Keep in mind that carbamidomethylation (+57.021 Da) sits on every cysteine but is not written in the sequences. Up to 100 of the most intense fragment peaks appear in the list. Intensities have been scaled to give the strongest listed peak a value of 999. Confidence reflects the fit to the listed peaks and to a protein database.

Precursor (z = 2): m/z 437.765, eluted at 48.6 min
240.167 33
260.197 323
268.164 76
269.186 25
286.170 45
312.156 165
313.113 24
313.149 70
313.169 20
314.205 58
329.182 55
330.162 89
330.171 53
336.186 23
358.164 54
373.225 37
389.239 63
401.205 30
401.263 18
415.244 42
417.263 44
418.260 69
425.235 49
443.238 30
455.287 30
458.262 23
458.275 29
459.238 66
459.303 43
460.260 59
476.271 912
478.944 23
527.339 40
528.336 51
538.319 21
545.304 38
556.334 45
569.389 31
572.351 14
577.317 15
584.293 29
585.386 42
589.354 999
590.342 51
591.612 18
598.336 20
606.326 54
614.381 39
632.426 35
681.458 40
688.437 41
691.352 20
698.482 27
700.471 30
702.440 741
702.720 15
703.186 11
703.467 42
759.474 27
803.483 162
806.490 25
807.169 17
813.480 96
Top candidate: ATLISELK
Match probability: 0.99
Modified residues: none; Explained intensity: 61%; Bonds covered: 6 of 7; Protein: RagB/SusD domain protein (Fjoh_3126, A5FF76); Position in protein: 136-143; Organism: Flavobacterium johnsoniae; Neutral mass: 873.515 Da; Residues the ladder does not order: L7-K8
Peak labels:
m/z 589.35: y5
m/z 476.27: y4
m/z 702.44: y6
m/z 260.20: y2
m/z 803.48: y7
m/z 268.16: b3-H2O
m/z 389.24: y3
m/z 314.21: LIS internal
m/z 458.26: y4-H2O

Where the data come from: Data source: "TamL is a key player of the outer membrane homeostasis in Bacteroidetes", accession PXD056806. Sample organism: Flavobacterium johnsoniae. Sample conditions: medium: CYE medium. Digestion enzyme: trypsin. Instrument: timsTOF Pro.